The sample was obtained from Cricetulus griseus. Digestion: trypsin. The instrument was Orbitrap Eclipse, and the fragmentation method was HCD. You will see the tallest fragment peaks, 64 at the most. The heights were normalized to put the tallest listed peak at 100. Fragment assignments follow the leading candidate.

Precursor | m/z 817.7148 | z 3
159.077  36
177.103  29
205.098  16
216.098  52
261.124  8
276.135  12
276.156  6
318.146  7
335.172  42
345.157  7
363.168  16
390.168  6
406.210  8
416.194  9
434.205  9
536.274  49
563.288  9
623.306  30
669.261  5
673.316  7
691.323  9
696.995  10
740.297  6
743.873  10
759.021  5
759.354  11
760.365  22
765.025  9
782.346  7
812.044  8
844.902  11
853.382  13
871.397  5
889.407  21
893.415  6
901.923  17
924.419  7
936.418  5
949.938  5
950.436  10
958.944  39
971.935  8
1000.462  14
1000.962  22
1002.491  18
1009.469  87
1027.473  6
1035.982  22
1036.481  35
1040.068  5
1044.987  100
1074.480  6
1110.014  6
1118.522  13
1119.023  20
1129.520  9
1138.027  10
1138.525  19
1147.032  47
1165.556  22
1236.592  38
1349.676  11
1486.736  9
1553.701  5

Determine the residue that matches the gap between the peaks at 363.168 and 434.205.
The separation is 71.037, consistent with alanine (A) at residue mass 71.037.

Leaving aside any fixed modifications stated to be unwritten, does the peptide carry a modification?
The answer is no.

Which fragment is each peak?
- 159.077: b2
- 177.103: int GF-CO
- 205.098: int GF
- 216.098: b3
- 261.124: int PY
- 276.135: int AGF
- 276.156: y2
- 335.172: a4
- 345.157: b4-H2O
- 363.168: b4
- 390.168: int PYE
- 406.210: a5
- 416.194: b5-H2O
- 434.205: b5
- 536.274: y4
- 623.306: y5
- 743.873: y12++
- 760.365: y6
- 765.025: y20+++
- 812.044: p-NH3+++
- 844.902: y14++
- 871.397: y7-H2O
- 889.407: y7
- 893.415: y15-NH3++
- 901.923: y15++
- 949.938: y16-H2O++
- 950.436: y16-NH3++
- 958.944: y16++
- 1000.462: y17-H2O++
- 1000.962: y17-NH3++
- 1002.491: y8
- 1009.469: y17++
- 1035.982: y18-H2O++
- 1036.481: y18-NH3++
- 1044.987: y18++
- 1110.014: y19-NH3++
- 1118.522: y19++
- 1119.023: y19++ isotope
- 1138.027: y20-H2O++
- 1138.525: y20-NH3++
- 1147.032: y20++
- 1165.556: y9
- 1236.592: y10
- 1349.676: y11
- 1486.736: y12

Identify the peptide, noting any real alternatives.
SAGFATNNSDHIAYLEHSPYEK (prob. 0.99)